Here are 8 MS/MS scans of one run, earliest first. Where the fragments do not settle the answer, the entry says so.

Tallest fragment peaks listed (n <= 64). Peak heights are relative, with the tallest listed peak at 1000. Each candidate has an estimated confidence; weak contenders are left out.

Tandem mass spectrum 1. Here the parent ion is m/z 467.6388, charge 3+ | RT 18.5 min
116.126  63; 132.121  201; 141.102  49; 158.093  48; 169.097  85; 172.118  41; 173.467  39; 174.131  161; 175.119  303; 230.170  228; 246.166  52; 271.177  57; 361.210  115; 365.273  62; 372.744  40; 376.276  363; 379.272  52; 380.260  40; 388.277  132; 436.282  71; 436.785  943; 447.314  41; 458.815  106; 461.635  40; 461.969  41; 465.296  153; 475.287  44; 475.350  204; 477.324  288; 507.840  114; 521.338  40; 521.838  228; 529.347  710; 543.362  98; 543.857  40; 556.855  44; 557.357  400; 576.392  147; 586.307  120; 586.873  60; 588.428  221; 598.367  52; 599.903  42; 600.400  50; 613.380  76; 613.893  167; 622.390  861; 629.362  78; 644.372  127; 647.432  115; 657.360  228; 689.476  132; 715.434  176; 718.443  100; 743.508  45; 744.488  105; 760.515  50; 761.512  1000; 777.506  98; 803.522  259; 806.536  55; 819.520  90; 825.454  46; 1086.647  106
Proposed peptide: [TMT6plex]-GK[TMT6plex]LN[Deamidated]GIALR
Probability correct: 0.99
Chemical formula: C57[13C]8H115N15[15N]2O16; Monoisotopic mass: 1399.8917 Da; Protein's organism: Chlamydomonas reinhardtii; Order taken from the database: G1-L3
Peak assignments:
116.126  63 = unknown; 132.121  201 = unknown; 141.102  49 = unknown; 158.093  48 = y1-NH3; 169.097  85 = unknown; 172.118  41 = unknown; 173.467  39 = unknown; 174.131  161 = unknown; 175.119  303 = y1; 230.170  228 = tag ion; 246.166  52 = unknown; 271.177  57 = y2-NH3; 361.210  115 = unknown; 365.273  62 = unknown; 372.744  40 = unknown; 376.276  363 = unknown; 379.272  52 = b3^2; 380.260  40 = unknown; 388.277  132 = unknown; 436.282  71 = unknown; 436.785  943 = b4^2; 447.314  41 = unknown; 458.815  106 = unknown; 461.635  40 = p-H2O^3; 461.969  41 = p-H2O^3 13C; 465.296  153 = b5^2; 475.287  44 = unknown; 475.350  204 = unknown; 477.324  288 = unknown; 507.840  114 = unknown; 521.338  40 = unknown; 521.838  228 = b6^2; 529.347  710 = y5; 543.362  98 = unknown; 543.857  40 = unknown; 556.855  44 = unknown; 557.357  400 = b7^2; 576.392  147 = unknown; 586.307  120 = unknown; 586.873  60 = unknown; 588.428  221 = unknown; 598.367  52 = unknown; 599.903  42 = unknown; 600.400  50 = unknown; 613.380  76 = unknown; 613.893  167 = b8^2; 622.390  861 = unknown; 629.362  78 = unknown; 644.372  127 = y6; 647.432  115 = unknown; 657.360  228 = unknown; 689.476  132 = unknown; 715.434  176 = unknown; 718.443  100 = unknown; 743.508  45 = unknown; 744.488  105 = unknown; 760.515  50 = unknown; 761.512  1000 = unknown; 777.506  98 = unknown; 803.522  259 = unknown; 806.536  55 = unknown; 819.520  90 = unknown; 825.454  46 = unknown; 1086.647  106 = unknown

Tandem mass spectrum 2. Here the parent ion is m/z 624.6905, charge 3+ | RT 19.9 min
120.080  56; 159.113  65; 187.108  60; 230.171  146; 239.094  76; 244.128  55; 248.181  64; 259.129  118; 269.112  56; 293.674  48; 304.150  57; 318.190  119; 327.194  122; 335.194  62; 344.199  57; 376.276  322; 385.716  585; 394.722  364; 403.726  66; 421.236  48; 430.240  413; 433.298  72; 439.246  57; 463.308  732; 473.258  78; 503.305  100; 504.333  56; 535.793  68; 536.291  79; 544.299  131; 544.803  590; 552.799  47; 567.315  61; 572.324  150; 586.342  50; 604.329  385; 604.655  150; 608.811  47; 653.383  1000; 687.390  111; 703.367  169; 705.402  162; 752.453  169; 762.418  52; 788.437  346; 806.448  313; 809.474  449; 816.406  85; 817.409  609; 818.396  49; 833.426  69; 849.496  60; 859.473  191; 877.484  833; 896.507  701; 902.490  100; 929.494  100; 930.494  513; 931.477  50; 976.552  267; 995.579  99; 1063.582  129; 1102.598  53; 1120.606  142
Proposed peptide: [TMT6plex]-TATTTTAVSGVW[Trp->Kynurenin]SK[TMT6plex]
Probability correct: 0.90
Chemical formula: C76[13C]8H140N18[15N]2O27; Monoisotopic mass: 1871.0406 Da; Protein's organism: Chlamydomonas reinhardtii; Order taken from the database: T1-T3
Peak assignments:
120.080  56 = unknown; 159.113  65 = internal-VS-CO; 187.108  60 = internal-VS; 230.171  146 = tag ion; 239.094  76 = unknown; 244.128  55 = internal-VSG; 248.181  64 = unknown; 259.129  118 = unknown; 269.112  56 = unknown; 293.674  48 = unknown; 304.150  57 = internal-TTT; 318.190  119 = y3-H2O^2; 327.194  122 = y3^2; 335.194  62 = unknown; 344.199  57 = unknown; 376.276  322 = y1; 385.716  585 = unknown; 394.722  364 = unknown; 403.726  66 = unknown; 421.236  48 = unknown; 430.240  413 = unknown; 433.298  72 = unknown; 439.246  57 = unknown; 463.308  732 = y2; 473.258  78 = unknown; 503.305  100 = b3; 504.333  56 = unknown; 535.793  68 = unknown; 536.291  79 = unknown; 544.299  131 = unknown; 544.803  590 = unknown; 552.799  47 = unknown; 567.315  61 = unknown; 572.324  150 = unknown; 586.342  50 = b4-H2O; 604.329  385 = unknown; 604.655  150 = unknown; 608.811  47 = unknown; 653.383  1000 = y3; 687.390  111 = b5-H2O; 703.367  169 = unknown; 705.402  162 = b5; 752.453  169 = y4; 762.418  52 = y13-H2O^2; 788.437  346 = b6-H2O; 806.448  313 = b6; 809.474  449 = y5; 816.406  85 = unknown; 817.409  609 = unknown; 818.396  49 = unknown; 833.426  69 = unknown; 849.496  60 = unknown; 859.473  191 = b7-H2O; 877.484  833 = b7; 896.507  701 = y6; 902.490  100 = unknown; 929.494  100 = unknown; 930.494  513 = unknown; 931.477  50 = unknown; 976.552  267 = b8; 995.579  99 = y7; 1063.582  129 = b9; 1102.598  53 = b10-H2O; 1120.606  142 = b10

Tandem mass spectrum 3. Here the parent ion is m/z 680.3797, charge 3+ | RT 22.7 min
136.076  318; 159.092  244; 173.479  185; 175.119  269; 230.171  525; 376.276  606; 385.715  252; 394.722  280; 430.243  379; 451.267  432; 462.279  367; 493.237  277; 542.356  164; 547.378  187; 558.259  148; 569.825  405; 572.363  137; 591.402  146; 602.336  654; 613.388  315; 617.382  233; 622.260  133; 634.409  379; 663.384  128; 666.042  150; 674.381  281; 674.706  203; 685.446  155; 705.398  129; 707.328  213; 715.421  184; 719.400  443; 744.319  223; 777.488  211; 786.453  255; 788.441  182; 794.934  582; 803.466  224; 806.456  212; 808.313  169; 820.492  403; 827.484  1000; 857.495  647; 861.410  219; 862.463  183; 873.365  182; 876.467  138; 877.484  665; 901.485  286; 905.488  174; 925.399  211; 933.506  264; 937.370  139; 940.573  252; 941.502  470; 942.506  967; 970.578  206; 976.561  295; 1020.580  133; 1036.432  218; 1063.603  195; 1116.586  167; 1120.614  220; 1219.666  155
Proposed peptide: [TMT6plex]-SVADLAN[Deamidated]TNK[TMT6plex]DYLR
Probability correct: 0.95
Chemical formula: C83[13C]8H149N21[15N]2O29; Monoisotopic mass: 2038.1101 Da; Order taken from the database: S1-D4, T8-N9, K10-D11
Peak assignments:
136.076  318 = imm Y; 159.092  244 = unknown; 173.479  185 = unknown; 175.119  269 = y1; 230.171  525 = tag ion; 376.276  606 = unknown; 385.715  252 = unknown; 394.722  280 = unknown; 430.243  379 = unknown; 451.267  432 = y3; 462.279  367 = y5^2; 493.237  277 = unknown; 542.356  164 = unknown; 547.378  187 = unknown; 558.259  148 = unknown; 569.825  405 = y7^2; 572.363  137 = unknown; 591.402  146 = unknown; 602.336  654 = b4; 613.388  315 = unknown; 617.382  233 = unknown; 622.260  133 = unknown; 634.409  379 = unknown; 663.384  128 = unknown; 666.042  150 = unknown; 674.381  281 = p-H2O^3; 674.706  203 = p-NH3^3; 685.446  155 = unknown; 705.398  129 = unknown; 707.328  213 = unknown; 715.421  184 = b5; 719.400  443 = y10^2; 744.319  223 = unknown; 777.488  211 = unknown; 786.453  255 = b6; 788.441  182 = unknown; 794.934  582 = b11^2; 803.466  224 = unknown; 806.456  212 = unknown; 808.313  169 = unknown; 820.492  403 = unknown; 827.484  1000 = unknown; 857.495  647 = unknown; 861.410  219 = unknown; 862.463  183 = unknown; 873.365  182 = unknown; 876.467  138 = b12^2; 877.484  665 = unknown; 901.485  286 = b7; 905.488  174 = unknown; 925.399  211 = unknown; 933.506  264 = unknown; 937.370  139 = unknown; 940.573  252 = unknown; 941.502  470 = unknown; 942.506  967 = unknown; 970.578  206 = unknown; 976.561  295 = unknown; 1020.580  133 = unknown; 1036.432  218 = unknown; 1063.603  195 = unknown; 1116.586  167 = b9; 1120.614  220 = unknown; 1219.666  155 = unknown

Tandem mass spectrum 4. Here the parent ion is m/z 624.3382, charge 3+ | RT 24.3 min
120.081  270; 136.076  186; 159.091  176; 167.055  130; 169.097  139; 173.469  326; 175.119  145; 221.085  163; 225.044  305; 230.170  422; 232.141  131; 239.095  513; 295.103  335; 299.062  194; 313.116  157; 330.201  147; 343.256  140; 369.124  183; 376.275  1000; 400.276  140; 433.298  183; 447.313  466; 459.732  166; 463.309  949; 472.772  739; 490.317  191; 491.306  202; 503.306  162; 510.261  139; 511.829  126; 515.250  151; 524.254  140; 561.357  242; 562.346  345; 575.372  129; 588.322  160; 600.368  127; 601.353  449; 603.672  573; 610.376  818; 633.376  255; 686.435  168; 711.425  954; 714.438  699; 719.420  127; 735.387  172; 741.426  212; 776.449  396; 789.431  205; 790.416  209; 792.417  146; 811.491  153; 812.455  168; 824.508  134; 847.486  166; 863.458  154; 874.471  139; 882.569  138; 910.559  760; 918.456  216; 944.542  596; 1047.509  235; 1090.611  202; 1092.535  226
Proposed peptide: K[TMT6plex]GDSWDELTFSK[TMT6plex]
Probability correct: 0.45
Other candidates: [TMT6plex]-KGDSWDELTFSK[TMT6plex] (0.35)
Too few site-determining ions to place the modification firmly.
Protein's organism: Chlamydomonas reinhardtii
Peak assignments, taking the likeliest candidate:
120.081  270 = imm F; 136.076  186 = unknown; 159.091  176 = imm W; 167.055  130 = unknown; 169.097  139 = unknown; 173.469  326 = unknown; 175.119  145 = unknown; 221.085  163 = unknown; 225.044  305 = unknown; 230.170  422 = tag ion; 232.141  131 = unknown; 239.095  513 = unknown; 295.103  335 = unknown; 299.062  194 = unknown; 313.116  157 = unknown; 330.201  147 = unknown; 343.256  140 = unknown; 369.124  183 = unknown; 376.275  1000 = y1; 400.276  140 = unknown; 433.298  183 = unknown; 447.313  466 = unknown; 459.732  166 = b6^2; 463.309  949 = y2; 472.772  739 = unknown; 490.317  191 = unknown; 491.306  202 = unknown; 503.306  162 = unknown; 510.261  139 = unknown; 511.829  126 = unknown; 515.250  151 = b7-H2O^2; 524.254  140 = b7^2; 561.357  242 = unknown; 562.346  345 = unknown; 575.372  129 = unknown; 588.322  160 = unknown; 600.368  127 = unknown; 601.353  449 = unknown; 603.672  573 = unknown; 610.376  818 = y3; 633.376  255 = unknown; 686.435  168 = unknown; 711.425  954 = y4; 714.438  699 = unknown; 719.420  127 = unknown; 735.387  172 = unknown; 741.426  212 = unknown; 776.449  396 = unknown; 789.431  205 = unknown; 790.416  209 = unknown; 792.417  146 = unknown; 811.491  153 = unknown; 812.455  168 = unknown; 824.508  134 = y5; 847.486  166 = unknown; 863.458  154 = unknown; 874.471  139 = unknown; 882.569  138 = unknown; 910.559  760 = unknown; 918.456  216 = b6; 944.542  596 = unknown; 1047.509  235 = b7; 1090.611  202 = unknown; 1092.535  226 = unknown

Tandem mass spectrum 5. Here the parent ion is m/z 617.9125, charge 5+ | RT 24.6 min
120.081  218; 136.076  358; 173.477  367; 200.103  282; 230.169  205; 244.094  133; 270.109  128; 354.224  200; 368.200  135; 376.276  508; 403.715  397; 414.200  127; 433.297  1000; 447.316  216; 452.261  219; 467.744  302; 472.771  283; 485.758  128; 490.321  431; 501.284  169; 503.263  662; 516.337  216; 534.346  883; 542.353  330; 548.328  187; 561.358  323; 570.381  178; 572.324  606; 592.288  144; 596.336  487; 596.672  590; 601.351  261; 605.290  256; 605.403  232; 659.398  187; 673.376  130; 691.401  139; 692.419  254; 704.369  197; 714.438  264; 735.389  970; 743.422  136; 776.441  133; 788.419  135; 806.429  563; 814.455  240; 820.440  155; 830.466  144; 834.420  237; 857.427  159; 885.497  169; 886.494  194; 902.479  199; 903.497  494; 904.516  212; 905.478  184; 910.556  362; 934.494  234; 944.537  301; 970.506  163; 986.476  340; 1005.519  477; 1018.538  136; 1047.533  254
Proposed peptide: [TMT6plex]-AQLPGNC[Carbamidomethyl]PVGPDGLPGC[Carbamidomethyl]PYN[Deamidated]TQAGGK[TMT6plex] as its M+1 isotope
Probability correct: 0.65
Other candidates: [TMT6plex]-AQLPGNC[Carbamidomethyl]PVGPDGLPGC[Carbamidomethyl]PYNTQ[Deamidated]AGGK[TMT6plex] as its M+1 isotope (0.15)
Peak assignments, taking the likeliest candidate:
120.081  218 = unknown; 136.076  358 = imm Y; 173.477  367 = unknown; 200.103  282 = unknown; 230.169  205 = tag ion; 244.094  133 = unknown; 270.109  128 = unknown; 354.224  200 = unknown; 368.200  135 = unknown; 376.276  508 = y1; 403.715  397 = unknown; 414.200  127 = unknown; 433.297  1000 = y2; 447.316  216 = unknown; 452.261  219 = unknown; 467.744  302 = unknown; 472.771  283 = unknown; 485.758  128 = unknown; 490.321  431 = y3; 501.284  169 = unknown; 503.263  662 = unknown; 516.337  216 = unknown; 534.346  883 = unknown; 542.353  330 = b3; 548.328  187 = unknown; 561.358  323 = y4; 570.381  178 = unknown; 572.324  606 = unknown; 592.288  144 = unknown; 596.336  487 = unknown; 596.672  590 = unknown; 601.351  261 = unknown; 605.290  256 = unknown; 605.403  232 = unknown; 659.398  187 = unknown; 673.376  130 = unknown; 691.401  139 = unknown; 692.419  254 = unknown; 704.369  197 = unknown; 714.438  264 = unknown; 735.389  970 = unknown; 743.422  136 = unknown; 776.441  133 = unknown; 788.419  135 = unknown; 806.429  563 = unknown; 814.455  240 = unknown; 820.440  155 = unknown; 830.466  144 = unknown; 834.420  237 = unknown; 857.427  159 = unknown; 885.497  169 = unknown; 886.494  194 = unknown; 902.479  199 = unknown; 903.497  494 = unknown; 904.516  212 = unknown; 905.478  184 = y7; 910.556  362 = unknown; 934.494  234 = unknown; 944.537  301 = unknown; 970.506  163 = b7; 986.476  340 = unknown; 1005.519  477 = unknown; 1018.538  136 = unknown; 1047.533  254 = unknown

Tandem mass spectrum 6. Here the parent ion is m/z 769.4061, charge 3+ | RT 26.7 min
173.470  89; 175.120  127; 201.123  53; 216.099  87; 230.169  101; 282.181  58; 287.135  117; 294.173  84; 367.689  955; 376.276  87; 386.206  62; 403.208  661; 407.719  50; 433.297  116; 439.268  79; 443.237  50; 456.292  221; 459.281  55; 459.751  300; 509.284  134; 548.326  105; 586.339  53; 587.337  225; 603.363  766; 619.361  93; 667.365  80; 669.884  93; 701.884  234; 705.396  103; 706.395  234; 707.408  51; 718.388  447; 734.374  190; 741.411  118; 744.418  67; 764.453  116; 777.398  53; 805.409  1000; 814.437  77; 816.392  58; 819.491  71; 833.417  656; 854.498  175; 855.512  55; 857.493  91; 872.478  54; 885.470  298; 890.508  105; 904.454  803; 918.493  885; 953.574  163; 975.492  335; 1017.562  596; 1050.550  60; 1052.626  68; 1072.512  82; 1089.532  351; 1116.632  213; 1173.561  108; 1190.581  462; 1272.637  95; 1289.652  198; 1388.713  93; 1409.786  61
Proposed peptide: [TMT6plex]-TQQM[Oxidation]ALVVTNAAN[Deamidated]DFPALR
Probability correct: 0.99
Chemical formula: C97[13C]4H165N26[15N]O32S; Monoisotopic mass: 2305.1939 Da; Order taken from the database: T1-Q2, P16-L18
Peak assignments:
173.470  89 = unknown; 175.120  127 = y1; 201.123  53 = internal-VT; 216.099  87 = internal-TN; 230.169  101 = tag ion; 282.181  58 = internal-PAL; 287.135  117 = internal-TNA; 294.173  84 = unknown; 367.689  955 = unknown; 376.276  87 = unknown; 386.206  62 = internal-VTNA; 403.208  661 = unknown; 407.719  50 = unknown; 433.297  116 = unknown; 439.268  79 = y4-NH3; 443.237  50 = unknown; 456.292  221 = y4; 459.281  55 = b2; 459.751  300 = unknown; 509.284  134 = unknown; 548.326  105 = unknown; 586.339  53 = y5-NH3; 587.337  225 = b3; 603.363  766 = y5; 619.361  93 = unknown; 667.365  80 = unknown; 669.884  93 = unknown; 701.884  234 = unknown; 705.396  103 = unknown; 706.395  234 = unknown; 707.408  51 = unknown; 718.388  447 = y6; 734.374  190 = b4; 741.411  118 = b5-CH4SO; 744.418  67 = unknown; 764.453  116 = unknown; 777.398  53 = unknown; 805.409  1000 = b5; 814.437  77 = unknown; 816.392  58 = y7-NH3; 819.491  71 = unknown; 833.417  656 = y7; 854.498  175 = b6-CH4SO; 855.512  55 = unknown; 857.493  91 = unknown; 872.478  54 = unknown; 885.470  298 = unknown; 890.508  105 = unknown; 904.454  803 = y8; 918.493  885 = b6; 953.574  163 = unknown; 975.492  335 = y9; 1017.562  596 = b7; 1050.550  60 = unknown; 1052.626  68 = b8-CH4SO; 1072.512  82 = y10-NH3; 1089.532  351 = y10; 1116.632  213 = b8; 1173.561  108 = y11-NH3; 1190.581  462 = y11; 1272.637  95 = unknown; 1289.652  198 = y12; 1388.713  93 = y13; 1409.786  61 = unknown

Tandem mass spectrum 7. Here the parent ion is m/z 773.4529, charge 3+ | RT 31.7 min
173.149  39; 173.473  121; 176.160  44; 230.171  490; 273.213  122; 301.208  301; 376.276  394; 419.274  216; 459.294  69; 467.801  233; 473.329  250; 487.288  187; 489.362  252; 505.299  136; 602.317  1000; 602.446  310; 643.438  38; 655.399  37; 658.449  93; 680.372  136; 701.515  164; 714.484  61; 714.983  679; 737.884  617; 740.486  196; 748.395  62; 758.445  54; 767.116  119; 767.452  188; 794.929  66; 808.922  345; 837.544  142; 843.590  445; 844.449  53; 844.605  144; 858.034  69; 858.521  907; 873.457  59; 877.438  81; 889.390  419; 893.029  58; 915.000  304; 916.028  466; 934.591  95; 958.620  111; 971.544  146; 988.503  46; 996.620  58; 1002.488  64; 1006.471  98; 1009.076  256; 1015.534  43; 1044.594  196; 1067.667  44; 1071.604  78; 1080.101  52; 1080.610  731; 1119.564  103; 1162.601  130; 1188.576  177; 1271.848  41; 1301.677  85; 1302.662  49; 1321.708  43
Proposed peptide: [TMT6plex]-AWN[Deamidated]GDDIK[TMT6plex]DAAVLIK[TMT6plex] as its M+1 isotope
Probability correct: 0.90
Chemical formula: C97[13C]12H176N21[15N]3O30; Monoisotopic mass: 2316.3298 Da; Protein's organism: Chlamydomonas reinhardtii; Order taken from the database: G4-D6, I7-K8
Peak assignments:
173.149  39 = unknown; 173.473  121 = unknown; 176.160  44 = unknown; 230.171  490 = tag ion; 273.213  122 = a1; 301.208  301 = b1; 376.276  394 = y1; 419.274  216 = unknown; 459.294  69 = a2; 467.801  233 = unknown; 473.329  250 = unknown; 487.288  187 = b2; 489.362  252 = y2; 505.299  136 = unknown; 602.317  1000 = b3; 602.446  310 = y3; 643.438  38 = unknown; 655.399  37 = unknown; 658.449  93 = unknown; 680.372  136 = b8^2; 701.515  164 = y4; 714.484  61 = unknown; 714.983  679 = y9^2; 737.884  617 = b9^2; 740.486  196 = unknown; 748.395  62 = unknown; 758.445  54 = unknown; 767.116  119 = p-H2O^3; 767.452  188 = p-NH3^3; 794.929  66 = unknown; 808.922  345 = b11^2; 837.544  142 = unknown; 843.590  445 = y6; 844.449  53 = unknown; 844.605  144 = unknown; 858.034  69 = unknown; 858.521  907 = y12^2; 873.457  59 = unknown; 877.438  81 = unknown; 889.390  419 = b6; 893.029  58 = unknown; 915.000  304 = b13^2; 916.028  466 = y13^2; 934.591  95 = unknown; 958.620  111 = y7; 971.544  146 = b14^2; 988.503  46 = unknown; 996.620  58 = unknown; 1002.488  64 = unknown; 1006.471  98 = unknown; 1009.076  256 = y14^2; 1015.534  43 = unknown; 1044.594  196 = unknown; 1067.667  44 = unknown; 1071.604  78 = unknown; 1080.101  52 = unknown; 1080.610  731 = unknown; 1119.564  103 = unknown; 1162.601  130 = unknown; 1188.576  177 = unknown; 1271.848  41 = unknown; 1301.677  85 = unknown; 1302.662  49 = unknown; 1321.708  43 = unknown

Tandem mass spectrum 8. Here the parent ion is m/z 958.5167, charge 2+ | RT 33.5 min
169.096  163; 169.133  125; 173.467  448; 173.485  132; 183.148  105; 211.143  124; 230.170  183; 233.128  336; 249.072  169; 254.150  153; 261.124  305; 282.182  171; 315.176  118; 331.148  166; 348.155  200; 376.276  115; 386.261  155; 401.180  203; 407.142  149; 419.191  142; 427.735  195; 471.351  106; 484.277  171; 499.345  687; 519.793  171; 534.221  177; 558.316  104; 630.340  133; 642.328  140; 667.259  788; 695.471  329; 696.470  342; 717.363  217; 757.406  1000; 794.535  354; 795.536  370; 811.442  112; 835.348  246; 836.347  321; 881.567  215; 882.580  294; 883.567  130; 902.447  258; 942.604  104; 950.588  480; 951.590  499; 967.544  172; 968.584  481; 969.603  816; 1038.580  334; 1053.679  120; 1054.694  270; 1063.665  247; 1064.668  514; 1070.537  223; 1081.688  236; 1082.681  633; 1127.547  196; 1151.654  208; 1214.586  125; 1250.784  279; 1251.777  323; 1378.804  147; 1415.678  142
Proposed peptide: [TMT6plex]-VGLPVVSSIPAPYSADD
Probability correct: 0.99
Chemical formula: C84[13C]4H139N18[15N]O28; Monoisotopic mass: 1915.0141 Da; Cleavage: one end was not made by the enzyme; Order taken from the database: V1-G2, P4-V5, S8-I9, P10-A11, P12-Y13, S14-A15
Peak assignments:
169.096  163 = unknown; 169.133  125 = unknown; 173.467  448 = unknown; 173.485  132 = unknown; 183.148  105 = unknown; 211.143  124 = unknown; 230.170  183 = tag ion; 233.128  336 = unknown; 249.072  169 = y2; 254.150  153 = unknown; 261.124  305 = unknown; 282.182  171 = internal-IPA; 315.176  118 = unknown; 331.148  166 = unknown; 348.155  200 = internal-PYS; 376.276  115 = unknown; 386.261  155 = b2; 401.180  203 = unknown; 407.142  149 = y4; 419.191  142 = internal-APYS; 427.735  195 = unknown; 471.351  106 = a3; 484.277  171 = unknown; 499.345  687 = b3; 519.793  171 = unknown; 534.221  177 = internal-PYSAD; 558.316  104 = unknown; 630.340  133 = unknown; 642.328  140 = unknown; 667.259  788 = y6; 695.471  329 = b5; 696.470  342 = unknown; 717.363  217 = unknown; 757.406  1000 = unknown; 794.535  354 = b6; 795.536  370 = unknown; 811.442  112 = unknown; 835.348  246 = y8; 836.347  321 = unknown; 881.567  215 = b7; 882.580  294 = unknown; 883.567  130 = unknown; 902.447  258 = unknown; 942.604  104 = unknown; 950.588  480 = b8-H2O; 951.590  499 = b8-H2O 13C; 967.544  172 = unknown; 968.584  481 = unknown; 969.603  816 = unknown; 1038.580  334 = unknown; 1053.679  120 = unknown; 1054.694  270 = unknown; 1063.665  247 = b9-H2O; 1064.668  514 = unknown; 1070.537  223 = unknown; 1081.688  236 = b9; 1082.681  633 = unknown; 1127.547  196 = unknown; 1151.654  208 = unknown; 1214.586  125 = unknown; 1250.784  279 = unknown; 1251.777  323 = unknown; 1378.804  147 = unknown; 1415.678  142 = unknown

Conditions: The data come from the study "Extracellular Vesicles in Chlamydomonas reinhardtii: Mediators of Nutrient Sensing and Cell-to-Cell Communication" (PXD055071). Sample organism: Chlamydomonas reinhardtii. The peptides result from digestion with trypsin. These are HCD spectra acquired on Orbitrap Fusion.